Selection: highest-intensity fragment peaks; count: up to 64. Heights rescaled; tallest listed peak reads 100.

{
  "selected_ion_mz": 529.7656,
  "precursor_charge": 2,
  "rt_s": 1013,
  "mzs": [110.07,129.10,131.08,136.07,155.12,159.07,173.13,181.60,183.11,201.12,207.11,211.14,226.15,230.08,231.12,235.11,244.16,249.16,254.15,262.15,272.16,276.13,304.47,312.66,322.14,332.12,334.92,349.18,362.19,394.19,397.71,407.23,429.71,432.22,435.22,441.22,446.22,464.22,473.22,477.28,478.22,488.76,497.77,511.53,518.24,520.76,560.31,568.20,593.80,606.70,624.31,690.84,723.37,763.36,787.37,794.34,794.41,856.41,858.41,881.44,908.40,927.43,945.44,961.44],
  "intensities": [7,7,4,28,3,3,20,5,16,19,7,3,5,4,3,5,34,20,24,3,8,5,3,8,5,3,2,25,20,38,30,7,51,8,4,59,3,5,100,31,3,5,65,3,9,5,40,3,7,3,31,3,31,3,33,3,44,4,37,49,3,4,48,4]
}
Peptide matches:
1. ISAYM[Oxidation]KSSR: 99%
PTMs: oxidation on M5
Elemental formula: C44H75N13O15S
Mass error: -5.6 ppm
Bonds covered: 7 of 8
Neutral mass: 1057.517 Da
Order not shown by the fragments: S8-R9
Fragment matches: y2 at 262.15 | y3 at 349.18 | y4 at 477.28 | y5 at 624.31 | y5(2+) at 312.66 | y6 at 787.37 | y6(2+) at 394.19 | y7 at 858.41 | y7(2+) at 429.71 | y8 at 945.44 | y8(2+) at 473.22 | b2 at 201.12 | b3 at 272.16 | b4 at 435.22 | y5-CH4SO at 560.31 | y6-CH4SO at 723.37 | y6-CH4SO(2+) at 362.19 | y7-CH4SO at 794.41 | y7-CH4SO(2+) at 397.71 | y8-CH4SO at 881.44 | y8-H2O at 927.43 | y8-CH4SO(2+) at 441.22 | y8-H2O(2+) at 464.22 | b2-H2O at 183.11 | b3-H2O at 254.15 | a2 at 173.13 | a3 at 244.16 | a4 at 407.23 | prec-CH4SO(2+) at 497.77 | prec-H2O(2+) at 520.76 | internal SA-CO at 131.08 | internal SA at 159.07 | internal AY-CO at 207.11 | internal AY at 235.11 | internal M[Oxidation]K at 276.13 | internal SAY at 322.14 | Imm-Y at 136.07

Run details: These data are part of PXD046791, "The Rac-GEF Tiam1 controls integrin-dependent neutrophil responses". Organism: Mus musculus. Recorded for this sample: material: neutrophils; treatment: fMLP; bait GST-Rac1-G15A; extract: GST-Rac1-G15A pull-down, high-pH reversed-phase fractions. Proteins were proteolysed with trypsin. Data were collected with HCD fragmentation on Orbitrap Fusion Lumos.